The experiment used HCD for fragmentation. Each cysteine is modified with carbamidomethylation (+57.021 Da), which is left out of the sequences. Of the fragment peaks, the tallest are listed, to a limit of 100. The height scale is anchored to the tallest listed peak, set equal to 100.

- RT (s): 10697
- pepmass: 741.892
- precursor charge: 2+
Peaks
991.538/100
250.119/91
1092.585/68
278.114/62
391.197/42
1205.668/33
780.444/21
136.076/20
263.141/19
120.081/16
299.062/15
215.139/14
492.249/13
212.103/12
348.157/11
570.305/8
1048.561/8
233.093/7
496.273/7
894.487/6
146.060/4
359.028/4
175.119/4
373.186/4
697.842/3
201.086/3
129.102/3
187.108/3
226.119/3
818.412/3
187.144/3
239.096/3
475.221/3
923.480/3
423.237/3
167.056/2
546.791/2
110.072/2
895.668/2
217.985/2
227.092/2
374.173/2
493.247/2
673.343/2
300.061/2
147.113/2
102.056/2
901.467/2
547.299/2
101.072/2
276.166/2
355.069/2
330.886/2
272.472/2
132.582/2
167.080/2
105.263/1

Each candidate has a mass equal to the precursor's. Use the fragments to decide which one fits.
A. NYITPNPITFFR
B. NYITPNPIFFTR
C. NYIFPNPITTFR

Option B, NYITPNPIFFTR.

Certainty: 99%
Labelled peaks: {"y1": 175.12, "y2": 276.17, "y3": 423.24, "y4": 570.31, "y6": 780.44, "y7": 894.49, "y8": 991.54, "y8^2+": 496.27, "y9": 1092.59, "y9^2+": 546.79, "y10": 1205.67, "b2": 278.11, "b3": 391.20, "b4": 492.25, "b3-18": 373.19, "b3-17": 374.17, "b4-17": 475.22, "a2": 250.12, "IT-28 internal": 187.14, "PN internal": 212.10, "IT internal": 215.14, "immonium F": 120.08, "immonium Y": 136.08}